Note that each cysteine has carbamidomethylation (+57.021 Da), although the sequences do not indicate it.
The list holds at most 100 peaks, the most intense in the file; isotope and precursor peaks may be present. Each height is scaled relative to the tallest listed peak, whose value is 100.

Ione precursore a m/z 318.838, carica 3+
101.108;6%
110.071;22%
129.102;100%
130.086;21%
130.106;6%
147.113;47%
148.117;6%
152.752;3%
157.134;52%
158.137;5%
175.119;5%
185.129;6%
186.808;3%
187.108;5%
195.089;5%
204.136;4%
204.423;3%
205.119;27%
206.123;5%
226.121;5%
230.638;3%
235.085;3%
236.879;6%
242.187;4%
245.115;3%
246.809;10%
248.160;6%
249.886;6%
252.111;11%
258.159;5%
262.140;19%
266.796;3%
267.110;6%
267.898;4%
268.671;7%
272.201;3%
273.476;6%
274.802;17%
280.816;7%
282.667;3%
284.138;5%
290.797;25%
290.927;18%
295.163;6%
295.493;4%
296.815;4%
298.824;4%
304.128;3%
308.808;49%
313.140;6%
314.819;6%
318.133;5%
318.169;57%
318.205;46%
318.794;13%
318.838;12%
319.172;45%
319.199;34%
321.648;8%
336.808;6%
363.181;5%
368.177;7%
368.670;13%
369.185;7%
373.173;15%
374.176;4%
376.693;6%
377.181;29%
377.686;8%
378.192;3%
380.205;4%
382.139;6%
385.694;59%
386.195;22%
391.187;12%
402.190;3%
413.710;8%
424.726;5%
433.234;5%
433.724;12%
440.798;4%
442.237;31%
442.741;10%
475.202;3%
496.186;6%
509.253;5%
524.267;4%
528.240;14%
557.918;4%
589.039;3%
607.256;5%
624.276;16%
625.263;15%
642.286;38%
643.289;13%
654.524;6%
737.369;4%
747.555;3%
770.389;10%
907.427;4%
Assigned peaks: [(147.113, "y1"), (262.140, "y2"), (391.187, "y3"), (528.240, "y4"), (642.286, "y5"), (321.648, "y5++"), (770.389, "y6"), (385.694, "y6++"), (442.237, "y7++"), (295.163, "y7+++"), (185.129, "b2"), (282.667, "b5++"), (129.102, "y1-H2O"), (130.086, "y1-NH3"), (245.115, "y2-NH3"), (373.173, "y3-H2O"), (624.276, "y5-H2O"), (625.263, "y5-NH3"), (313.140, "y5-NH3++"), (376.693, "y6-H2O++"), (377.181, "y6-NH3++"), (433.234, "y7-H2O++"), (433.724, "y7-NH3++"), (157.134, "a2"), (318.838, "p+++"), (242.187, "LK internal"), (252.111, "NH internal"), (267.110, "HE internal"), (380.205, "KNH internal"), (382.139, "HED internal"), (101.108, "Imm-K"), (110.071, "Imm-H"), (130.106, "y1-H2O M+1"), (148.117, "y1 M+1"), (158.137, "a2 M+1"), (374.176, "y3-H2O M+1"), (377.686, "y6-NH3++ M+1"), (386.195, "y6++ M+1"), (442.741, "y7++ M+1"), (643.289, "y5 M+1")]
Best candidate: ALKNHEDK
Probability correct: 99%
Mods: none
Theoretical neutral mass: 953.4930 Da
Share of listed intensity explained: 54%
Bond coverage: 7 of 7

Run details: The sample was obtained from Homo sapiens. Protease used: trypsin. MS/MS fragmentation: HCD.